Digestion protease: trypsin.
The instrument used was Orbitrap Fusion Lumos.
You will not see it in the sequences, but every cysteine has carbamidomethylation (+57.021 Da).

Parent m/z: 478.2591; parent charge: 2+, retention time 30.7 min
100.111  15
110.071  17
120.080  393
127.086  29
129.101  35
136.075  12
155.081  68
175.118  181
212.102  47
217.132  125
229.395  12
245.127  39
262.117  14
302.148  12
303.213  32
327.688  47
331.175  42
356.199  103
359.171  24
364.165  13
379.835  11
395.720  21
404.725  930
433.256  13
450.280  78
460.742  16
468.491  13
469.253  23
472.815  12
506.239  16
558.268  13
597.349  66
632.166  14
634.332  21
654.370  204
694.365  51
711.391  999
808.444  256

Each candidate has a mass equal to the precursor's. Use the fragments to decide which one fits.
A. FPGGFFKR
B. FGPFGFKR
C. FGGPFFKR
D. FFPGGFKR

(A)

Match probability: 0.99
Marked peaks: 120.080 -> immonium F, 127.086 -> internal PG-CO, 155.081 -> internal PG, 175.118 -> y1+, 212.102 -> internal PGG, 217.132 -> a2+, 245.127 -> b2+, 262.117 -> internal GGF, 302.148 -> b3+, 303.213 -> y2+, 327.688 -> y5++, 331.175 -> a4+, 356.199 -> y6++, 359.171 -> b4+, 404.725 -> y7++, 433.256 -> y3-NH3+, 450.280 -> y3+, 469.253 -> parent-H2O++, 506.239 -> b5+, 597.349 -> y4+, 634.332 -> internal PGGFFK, 654.370 -> y5+, 694.365 -> y6-NH3+, 711.391 -> y6+, 808.444 -> y7+